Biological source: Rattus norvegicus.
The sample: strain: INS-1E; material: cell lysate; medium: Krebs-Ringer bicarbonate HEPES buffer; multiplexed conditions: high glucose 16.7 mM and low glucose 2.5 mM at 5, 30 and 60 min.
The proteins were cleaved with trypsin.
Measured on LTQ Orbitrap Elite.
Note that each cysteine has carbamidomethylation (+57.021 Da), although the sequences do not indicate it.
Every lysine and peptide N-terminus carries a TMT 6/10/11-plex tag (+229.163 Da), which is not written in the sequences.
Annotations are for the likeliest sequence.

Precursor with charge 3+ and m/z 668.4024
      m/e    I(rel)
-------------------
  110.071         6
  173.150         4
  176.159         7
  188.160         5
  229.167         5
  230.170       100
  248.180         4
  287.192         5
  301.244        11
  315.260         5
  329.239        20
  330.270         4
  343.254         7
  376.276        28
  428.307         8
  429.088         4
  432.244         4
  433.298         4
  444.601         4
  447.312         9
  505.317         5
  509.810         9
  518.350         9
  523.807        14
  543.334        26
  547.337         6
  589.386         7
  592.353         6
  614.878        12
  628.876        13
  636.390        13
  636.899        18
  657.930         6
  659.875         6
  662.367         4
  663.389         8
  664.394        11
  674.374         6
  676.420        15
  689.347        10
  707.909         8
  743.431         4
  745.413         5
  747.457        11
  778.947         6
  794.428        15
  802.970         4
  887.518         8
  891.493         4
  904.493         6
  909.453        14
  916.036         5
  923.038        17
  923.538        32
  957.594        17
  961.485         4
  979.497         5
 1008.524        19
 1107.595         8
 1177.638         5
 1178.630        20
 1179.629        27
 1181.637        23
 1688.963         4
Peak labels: y1+ (376.276); y2+ (447.312); y3+ (518.350); y4+ (589.386); y5+ (676.420); y6+ (747.457); y8+ (957.594); y9++ (657.930); b1+ (287.192); b4+ (689.347); b5++ (523.807); b7++ (628.876); b8++ (664.394); b9++ (707.909); b10++ (743.431); b11++ (778.947); tag ion (230.170)
Leading candidate: GLCEKPLASAAAK (very strong)
Modifications: only the fixed ones | Elemental formula: C80[13C]12H158N19[15N]3O24S | Precursor error: +0.0 ppm | Protein match: Transportin 3 (Tnpo3, D4AAM0) | Position in protein: 509-521 | Measured neutral mass: 2002.185 Da